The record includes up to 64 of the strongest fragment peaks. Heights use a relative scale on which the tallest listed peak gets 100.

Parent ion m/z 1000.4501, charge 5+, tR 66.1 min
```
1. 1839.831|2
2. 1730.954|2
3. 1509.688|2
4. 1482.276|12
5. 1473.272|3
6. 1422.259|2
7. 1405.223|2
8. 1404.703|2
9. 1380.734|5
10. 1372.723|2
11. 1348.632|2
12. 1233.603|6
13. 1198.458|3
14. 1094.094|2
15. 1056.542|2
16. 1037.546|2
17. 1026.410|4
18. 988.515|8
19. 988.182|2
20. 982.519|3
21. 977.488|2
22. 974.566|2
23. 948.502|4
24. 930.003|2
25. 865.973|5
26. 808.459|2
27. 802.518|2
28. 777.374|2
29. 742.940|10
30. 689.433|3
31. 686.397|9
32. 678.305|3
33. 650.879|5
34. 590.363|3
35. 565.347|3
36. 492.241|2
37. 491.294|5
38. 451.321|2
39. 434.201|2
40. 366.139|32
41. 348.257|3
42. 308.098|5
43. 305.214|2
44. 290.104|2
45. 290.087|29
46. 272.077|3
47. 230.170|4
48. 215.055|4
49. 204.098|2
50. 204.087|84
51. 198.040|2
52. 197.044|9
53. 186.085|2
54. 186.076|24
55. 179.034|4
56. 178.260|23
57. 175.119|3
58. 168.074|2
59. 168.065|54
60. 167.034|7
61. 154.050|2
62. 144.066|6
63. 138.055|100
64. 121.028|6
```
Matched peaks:
- 138.055: HexNAc fragment oxonium
- 144.066: HexNAc fragment oxonium
- 168.065: HexNAc-2H2O oxonium
- 175.119: y1
- 186.076: HexNAc-H2O oxonium
- 204.087: HexNAc oxonium
- 290.087: NeuGc-H2O oxonium
- 305.214: intact tag
- 308.098: NeuGc oxonium
- 366.139: HexHexNAc oxonium
- 565.347: b5^2+
- 650.879: b7^2+
- 686.397: b8^2+
- 742.940: b9^2+
- 808.459: b10^2+
- 865.973: b11^2+
- 930.003: b13^2+
- 988.515: Y1^3+
- 1037.546: b15^2+
- 1094.094: b16^2+
- 1380.734: Y0^2+
- 1482.276: Y1^2+
- 1730.954: b11
Match: [TMTpro]-YK[TMTpro]GTAGNALMDGASQLVGEN[Glycan:HexNAc4Hex5NeuGc2]R via the M+1 peak [90%]
Formula: C189[13C]14H332N36[15N]4O101S
Source protein: Fibrinogen beta chain (Fgb, Q8K0E8)
Residues whose order the peaks leave open: Y1-A5, G6-N7, G12-A13, S14-Q15, V17-N20

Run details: Organism: Mus musculus. The sample: material: heart. Proteins were digested with trypsin. Instrument: Orbitrap Fusion Lumos; fragmentation: HCD.